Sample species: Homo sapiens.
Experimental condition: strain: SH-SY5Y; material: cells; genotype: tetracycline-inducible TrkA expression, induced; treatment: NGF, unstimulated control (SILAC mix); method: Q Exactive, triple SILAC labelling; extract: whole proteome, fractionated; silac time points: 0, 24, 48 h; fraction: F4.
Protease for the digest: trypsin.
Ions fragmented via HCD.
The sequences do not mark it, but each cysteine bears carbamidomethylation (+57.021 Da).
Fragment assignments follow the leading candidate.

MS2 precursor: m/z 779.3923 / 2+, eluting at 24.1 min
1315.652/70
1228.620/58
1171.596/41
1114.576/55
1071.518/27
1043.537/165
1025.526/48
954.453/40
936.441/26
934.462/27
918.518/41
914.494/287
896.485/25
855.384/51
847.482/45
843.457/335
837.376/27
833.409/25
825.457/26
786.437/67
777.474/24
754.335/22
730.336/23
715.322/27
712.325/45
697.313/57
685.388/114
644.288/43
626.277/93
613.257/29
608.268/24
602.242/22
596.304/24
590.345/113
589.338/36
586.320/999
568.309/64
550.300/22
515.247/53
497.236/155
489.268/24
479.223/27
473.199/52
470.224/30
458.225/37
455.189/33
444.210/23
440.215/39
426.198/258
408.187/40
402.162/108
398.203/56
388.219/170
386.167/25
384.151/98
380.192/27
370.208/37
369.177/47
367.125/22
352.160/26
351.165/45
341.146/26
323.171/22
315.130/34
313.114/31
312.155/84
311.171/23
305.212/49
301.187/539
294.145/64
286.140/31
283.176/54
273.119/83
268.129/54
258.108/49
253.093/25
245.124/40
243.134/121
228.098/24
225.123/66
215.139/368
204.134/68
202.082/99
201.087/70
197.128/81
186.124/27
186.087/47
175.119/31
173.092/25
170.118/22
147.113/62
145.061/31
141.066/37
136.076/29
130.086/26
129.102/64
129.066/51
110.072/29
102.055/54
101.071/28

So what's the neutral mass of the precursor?
In daltons, 1556.770, from (m/z − 1.00728) × 2.

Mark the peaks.
101.071 is internal GA-CO | 102.055 is a1 | 129.066 is internal GA | 129.102 is y1-H2O | 130.086 is y1-NH3 | 145.061 is internal SG | 147.113 is y1 | 173.092 is internal AE-CO | 186.087 is internal GGA | 186.124 is y2-H2O | 197.128 is internal VP | 201.087 is internal AE | 202.082 is internal SGG | 204.134 is y2 | 215.139 is a2 | 225.123 is b2-H2O | 243.134 is b2 | 258.108 is internal GAE | 268.129 is internal PTS-H2O | 273.119 is internal SGGA | 283.176 is y3-H2O | 286.140 is internal PTS | 301.187 is y3 | 312.155 is b3-H2O | 315.130 is internal GGAE | 369.177 is b4-H2O | 370.208 is y4-H2O | 388.219 is y4 | 426.198 is b5-H2O | 440.215 is internal PTSPG | 444.210 is b5 | 489.268 is y5 | 497.236 is b6-H2O | 515.247 is b6 | 568.309 is y6-H2O | 586.320 is y6 | 626.277 is b7-H2O | 644.288 is b7 | 685.388 is y7 | 697.313 is b8-H2O | 715.322 is b8 | 754.335 is b9-H2O | 786.437 is y8 | 843.457 is y9 | 855.384 is b10-H2O | 896.485 is y10-H2O | 914.494 is y10 | 954.453 is b11-H2O | 1025.526 is y11-H2O | 1043.537 is y11 | 1114.576 is y12 | 1171.596 is y13 | 1228.620 is y14 | 1315.652 is y15

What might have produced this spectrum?
ELSGGAEAGTVPTSPGK - 0.99

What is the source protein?
Ras GTPase-activating protein 4 (RASA4, O43374), residues 747 to 763; number of other genes with the same peptide: 1.